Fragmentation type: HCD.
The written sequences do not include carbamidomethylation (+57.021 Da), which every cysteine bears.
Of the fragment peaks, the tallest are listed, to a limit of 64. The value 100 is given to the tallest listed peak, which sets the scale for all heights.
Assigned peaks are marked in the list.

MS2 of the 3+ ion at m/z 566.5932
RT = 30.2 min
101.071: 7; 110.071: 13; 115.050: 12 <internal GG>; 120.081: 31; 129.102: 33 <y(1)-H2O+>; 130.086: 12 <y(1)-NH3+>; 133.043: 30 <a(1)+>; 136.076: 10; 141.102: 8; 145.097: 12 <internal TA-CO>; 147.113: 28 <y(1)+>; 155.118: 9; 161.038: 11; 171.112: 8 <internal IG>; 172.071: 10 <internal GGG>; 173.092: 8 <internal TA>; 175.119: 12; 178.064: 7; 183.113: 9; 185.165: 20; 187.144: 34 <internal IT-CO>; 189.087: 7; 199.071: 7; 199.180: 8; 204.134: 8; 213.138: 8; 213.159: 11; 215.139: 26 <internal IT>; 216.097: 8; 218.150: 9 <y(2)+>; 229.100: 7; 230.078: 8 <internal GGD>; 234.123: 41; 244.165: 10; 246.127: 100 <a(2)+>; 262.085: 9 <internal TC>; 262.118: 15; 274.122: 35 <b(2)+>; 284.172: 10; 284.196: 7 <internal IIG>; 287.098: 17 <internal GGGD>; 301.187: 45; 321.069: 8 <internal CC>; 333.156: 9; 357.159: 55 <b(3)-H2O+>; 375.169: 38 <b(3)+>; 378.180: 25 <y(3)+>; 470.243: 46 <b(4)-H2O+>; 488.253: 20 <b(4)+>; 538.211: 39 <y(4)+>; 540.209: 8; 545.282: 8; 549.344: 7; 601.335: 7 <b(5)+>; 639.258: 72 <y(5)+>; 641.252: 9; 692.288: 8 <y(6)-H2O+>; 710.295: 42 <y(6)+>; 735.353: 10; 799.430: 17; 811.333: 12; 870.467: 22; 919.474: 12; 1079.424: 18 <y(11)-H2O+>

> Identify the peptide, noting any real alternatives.
#1 CITIIGGGDTATCCAK: 99%

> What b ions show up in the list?
b2, b3, b4 and b5.

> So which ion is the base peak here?
Identity of m/z 246.127: a(2)+ - the first 2 residues (CI), charge 1+, minus CO.

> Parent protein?
Phosphoglycerate kinase 1 (PGK1, P00558), residues 367 to 382.